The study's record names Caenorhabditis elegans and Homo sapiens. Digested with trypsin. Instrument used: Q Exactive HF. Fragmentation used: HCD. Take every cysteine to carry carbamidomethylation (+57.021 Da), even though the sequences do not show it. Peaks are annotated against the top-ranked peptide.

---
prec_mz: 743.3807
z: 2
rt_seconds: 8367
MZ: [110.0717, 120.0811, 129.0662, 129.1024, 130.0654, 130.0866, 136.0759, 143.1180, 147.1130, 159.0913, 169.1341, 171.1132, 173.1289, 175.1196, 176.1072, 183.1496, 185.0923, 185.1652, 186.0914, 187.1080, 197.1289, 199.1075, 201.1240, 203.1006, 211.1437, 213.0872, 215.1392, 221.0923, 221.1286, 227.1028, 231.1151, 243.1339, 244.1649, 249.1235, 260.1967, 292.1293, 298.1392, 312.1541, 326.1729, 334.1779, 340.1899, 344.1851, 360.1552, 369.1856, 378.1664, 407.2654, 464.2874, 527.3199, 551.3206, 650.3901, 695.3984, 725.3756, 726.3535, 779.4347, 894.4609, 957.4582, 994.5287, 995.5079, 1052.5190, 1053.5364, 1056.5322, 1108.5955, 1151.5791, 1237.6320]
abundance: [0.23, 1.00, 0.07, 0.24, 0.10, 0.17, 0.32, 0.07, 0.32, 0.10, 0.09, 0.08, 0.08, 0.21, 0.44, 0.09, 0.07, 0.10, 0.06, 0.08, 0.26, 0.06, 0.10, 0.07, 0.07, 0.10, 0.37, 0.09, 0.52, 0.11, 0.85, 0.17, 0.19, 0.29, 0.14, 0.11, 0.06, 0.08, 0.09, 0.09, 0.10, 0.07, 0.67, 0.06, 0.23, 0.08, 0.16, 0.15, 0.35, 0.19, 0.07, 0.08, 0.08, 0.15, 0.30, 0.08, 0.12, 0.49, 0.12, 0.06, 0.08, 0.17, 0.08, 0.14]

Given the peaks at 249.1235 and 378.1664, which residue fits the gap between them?
Gap of 129.0429 observed, consistent with residue mass 129.0426 for glutamate (E).

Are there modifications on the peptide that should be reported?
Yes, it bears deamidation on N6.

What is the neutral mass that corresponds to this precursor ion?
In daltons, 1484.747, from (m/z − 1.00728) × 2.

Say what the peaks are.
y1 = 147.1130 | y2 = 260.1967 | y3 = 407.2654 | y4 = 464.2874 | y5 = 551.3206 | y6 = 650.3901 | y7 = 779.4347 | y8 = 894.4609 | y9 = 995.5079 | y10 = 1108.5955 | y11 = 1237.6320 | b2 = 249.1235 | b3 = 378.1664 | y1-H2O = 129.1024 | y1-NH3 = 130.0866 | b2-H2O = 231.1151 | b3-H2O = 360.1552 | a2 = 221.1286 | internal VS = 187.1080 | internal IT-H2O = 197.1289 | internal IT = 215.1392 | internal EI = 243.1339 | internal SGF = 292.1293 | internal TEI-H2O = 326.1729 | internal TEI = 344.1851 | imm F = 120.0811

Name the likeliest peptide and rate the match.
FTEITN[Deamidated]EVSGFIK - 99%

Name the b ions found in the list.
b2 and b3.

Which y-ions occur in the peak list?
y1, y2, y3, y4, y5, y6, y7, y8, y9, y10 and y11.